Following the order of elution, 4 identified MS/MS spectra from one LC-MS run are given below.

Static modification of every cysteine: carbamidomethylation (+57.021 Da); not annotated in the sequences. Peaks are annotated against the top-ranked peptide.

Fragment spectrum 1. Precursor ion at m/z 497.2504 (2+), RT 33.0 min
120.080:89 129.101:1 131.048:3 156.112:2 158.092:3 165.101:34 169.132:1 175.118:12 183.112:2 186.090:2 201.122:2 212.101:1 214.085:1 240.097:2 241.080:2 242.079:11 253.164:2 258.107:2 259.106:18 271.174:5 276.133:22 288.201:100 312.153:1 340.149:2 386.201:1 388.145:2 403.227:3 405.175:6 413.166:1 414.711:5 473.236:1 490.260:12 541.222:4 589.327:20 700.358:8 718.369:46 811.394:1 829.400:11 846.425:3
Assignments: 175.118 y1, 288.201 y2, 403.227 y3, 490.260 y4, 589.327 y5, 718.369 y6, 846.425 y7, 276.133 b2, 405.175 b3, 158.092 y1-17, 271.174 y2-17, 386.201 y3-17, 473.236 y4-17, 700.358 y6-18, 829.400 y7-17, 414.711 y7-18^2, 259.106 b2-17, 388.145 b3-17, 240.097 internal QE-18, 258.107 internal QE, 120.080 imm(F)
Best hit: FQEVSDLR (prob. 99%)

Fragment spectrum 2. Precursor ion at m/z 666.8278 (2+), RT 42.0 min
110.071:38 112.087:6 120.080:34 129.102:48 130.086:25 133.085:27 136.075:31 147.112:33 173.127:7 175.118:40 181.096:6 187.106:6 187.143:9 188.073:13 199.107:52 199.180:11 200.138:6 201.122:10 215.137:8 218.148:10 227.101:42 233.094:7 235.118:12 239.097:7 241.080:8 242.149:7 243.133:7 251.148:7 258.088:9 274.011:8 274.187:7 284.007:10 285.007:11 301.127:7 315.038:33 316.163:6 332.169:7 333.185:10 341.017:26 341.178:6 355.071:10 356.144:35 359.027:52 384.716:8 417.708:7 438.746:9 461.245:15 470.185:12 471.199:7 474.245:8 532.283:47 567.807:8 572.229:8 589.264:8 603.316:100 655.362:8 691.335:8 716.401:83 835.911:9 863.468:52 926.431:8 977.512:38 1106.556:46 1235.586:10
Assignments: 175.118 y1, 333.185 y3, 461.245 y4, 532.283 y5, 603.316 y6, 716.401 y7, 863.468 y8, 977.512 y9, 1106.556 y10, 1235.586 y11, 227.101 b2, 356.144 b3, 470.185 b4, 316.163 y3-17, 199.107 a2, 112.087 imm(R-17), 120.080 imm(F)
Best hit: PEENFLAAQASR (prob. 99%)

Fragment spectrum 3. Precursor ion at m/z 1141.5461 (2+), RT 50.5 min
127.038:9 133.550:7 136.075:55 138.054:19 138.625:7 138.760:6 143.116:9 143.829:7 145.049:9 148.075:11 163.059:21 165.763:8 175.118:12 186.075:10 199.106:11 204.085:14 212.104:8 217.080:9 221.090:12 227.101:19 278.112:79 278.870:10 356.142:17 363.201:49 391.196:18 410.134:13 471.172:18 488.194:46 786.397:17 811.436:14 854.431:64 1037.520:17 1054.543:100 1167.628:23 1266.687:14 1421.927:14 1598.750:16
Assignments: 488.194 y4, 854.431 y7, 1054.543 y9, 1167.628 y10, 1266.687 y11, 221.090 b2, 278.112 b3, 391.196 b4, 471.172 y4-17, 1037.520 y9-17, 363.201 a4, 199.106 internal PE-28, 217.080 internal DT, 227.101 internal PE, 356.142 internal PEE, 410.134 internal YMD, 136.075 imm(Y)
Best hit: YGGIYMDTDVISIRPIPEEN (prob. 90%)

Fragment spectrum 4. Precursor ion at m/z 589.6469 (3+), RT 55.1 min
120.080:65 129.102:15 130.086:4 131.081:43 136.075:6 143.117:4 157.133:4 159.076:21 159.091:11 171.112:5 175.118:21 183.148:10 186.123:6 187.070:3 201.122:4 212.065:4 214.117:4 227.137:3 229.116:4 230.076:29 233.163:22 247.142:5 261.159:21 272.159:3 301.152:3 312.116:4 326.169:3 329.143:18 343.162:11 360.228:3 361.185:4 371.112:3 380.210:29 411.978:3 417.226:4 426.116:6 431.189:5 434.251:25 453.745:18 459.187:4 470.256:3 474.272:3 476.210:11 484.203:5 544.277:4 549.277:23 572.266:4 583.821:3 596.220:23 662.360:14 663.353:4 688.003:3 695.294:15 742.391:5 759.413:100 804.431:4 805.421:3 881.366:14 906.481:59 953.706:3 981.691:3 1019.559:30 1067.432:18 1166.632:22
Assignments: 175.118 y1, 434.251 y3, 549.277 y4, 662.360 y5, 759.413 y6, 380.210 y6^2, 906.481 y7, 453.745 y7^2, 1019.559 y8, 1166.632 y9, 583.821 y9^2, 804.431 y13^2, 159.076 b2, 272.159 b3, 417.226 y3-17, 742.391 y6-17, 484.203 b5-17, 131.081 a2, 186.123 internal NV-28, 201.122 internal ID-28, 214.117 internal NV, 229.116 internal ID, 230.076 internal DN, 233.163 internal FL-28, 247.142 internal VF, 261.159 internal FL, 326.169 internal PLD, 329.143 internal DNV, 343.162 internal IDN, 360.228 internal VFL, 361.185 internal NVF, 474.272 internal NVFL, 476.210 internal DNVF, 120.080 imm(F)
Best hit: SAIDNVFLFPLDMKR via the M+1 peak (prob. 90%)

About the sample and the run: The biological source of the sample is Homo sapiens. Frag. method: HCD.